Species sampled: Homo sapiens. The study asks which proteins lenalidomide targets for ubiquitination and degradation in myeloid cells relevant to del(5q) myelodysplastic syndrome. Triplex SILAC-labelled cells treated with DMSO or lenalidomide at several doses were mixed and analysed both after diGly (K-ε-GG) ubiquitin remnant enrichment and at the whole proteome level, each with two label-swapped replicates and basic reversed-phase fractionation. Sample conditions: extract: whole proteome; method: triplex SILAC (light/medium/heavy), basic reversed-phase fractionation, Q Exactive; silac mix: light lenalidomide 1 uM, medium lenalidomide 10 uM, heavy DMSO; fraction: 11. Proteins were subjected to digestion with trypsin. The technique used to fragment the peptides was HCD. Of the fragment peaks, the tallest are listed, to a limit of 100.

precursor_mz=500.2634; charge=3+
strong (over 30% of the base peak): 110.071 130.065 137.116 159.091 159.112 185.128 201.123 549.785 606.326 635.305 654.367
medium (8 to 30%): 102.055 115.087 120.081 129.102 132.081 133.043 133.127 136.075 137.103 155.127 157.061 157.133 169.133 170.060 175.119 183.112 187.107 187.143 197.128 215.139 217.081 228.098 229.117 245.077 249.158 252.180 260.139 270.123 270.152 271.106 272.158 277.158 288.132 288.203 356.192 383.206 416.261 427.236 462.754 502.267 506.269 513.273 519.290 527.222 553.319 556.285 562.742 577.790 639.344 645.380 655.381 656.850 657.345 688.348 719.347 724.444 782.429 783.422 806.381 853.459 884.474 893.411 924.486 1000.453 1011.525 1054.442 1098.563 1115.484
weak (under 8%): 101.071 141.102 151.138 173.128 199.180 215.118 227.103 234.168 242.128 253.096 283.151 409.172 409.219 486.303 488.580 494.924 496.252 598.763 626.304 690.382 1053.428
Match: WTLSSAAQTHQLR (0.99)
Modified residues: none; Formula: C65H103N21O20; Monoisotopic mass: 1497.7688 Da; Source protein: GEM-interacting protein (GMIP, Q9P107); Residues: 485-497; Organism: Homo sapiens; Order not shown by the fragments: none
Fragment annotation: 101.071 imm. Q, 110.071 imm. H, 159.091 imm. W, 175.119 y1, 260.139 a2, 270.123 b2-H2O, 288.132 b2, 288.203 y2, 383.206 b3-H2O, 416.261 y3, 427.236 y7(2+), 462.754 y8(2+), 506.269 y9(2+), 549.785 y10(2+), 553.319 y4, 606.326 y11(2+), 654.367 y5, 656.850 y12(2+), 657.345 y12(2+)+i, 782.429 y6, 853.459 y7, 1011.525 y9, 1098.563 y10